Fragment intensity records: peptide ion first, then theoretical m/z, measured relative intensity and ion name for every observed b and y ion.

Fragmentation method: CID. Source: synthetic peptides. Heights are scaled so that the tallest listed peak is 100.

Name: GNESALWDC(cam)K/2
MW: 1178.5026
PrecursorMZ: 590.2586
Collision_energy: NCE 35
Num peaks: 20
172.072 3 b2
301.114 13 b3
307.143 29 y2
361.171 1 y5++
388.146 7 b4
396.689 3 y6++
422.170 59 y3
440.205 1 y7++
459.183 17 b5
504.726 11 y8++
561.748 4 y9++
572.267 100 b6
608.250 97 y4
721.334 63 y5
758.347 23 b7
792.371 32 y6
873.374 19 b8
879.403 45 y7
1008.445 16 y8
1033.404 8 b9

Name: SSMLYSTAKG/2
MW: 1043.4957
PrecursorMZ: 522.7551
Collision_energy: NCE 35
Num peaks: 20
175.071 7 b2
204.134 6 y2
275.171 4 y3
306.112 19 b3
313.661 2 y6++
370.203 2 y7++
376.219 14 y4
419.196 54 b4
435.723 42 y8++
463.251 48 y5
479.239 5 y9++
485.239 29 b9++
582.259 65 b5
626.314 100 y6
669.291 18 b6
739.398 52 y7
770.339 3 b7
841.376 18 b8
870.439 42 y8
957.471 1 y9

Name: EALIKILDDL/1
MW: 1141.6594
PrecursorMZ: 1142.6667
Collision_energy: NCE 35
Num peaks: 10
427.255 7 b4
555.350 8 b5
668.434 56 b6
716.419 26 y6
781.518 38 b7
829.503 14 y7
896.545 100 b8
942.587 7 y8
1011.572 71 b9
1013.624 9 y9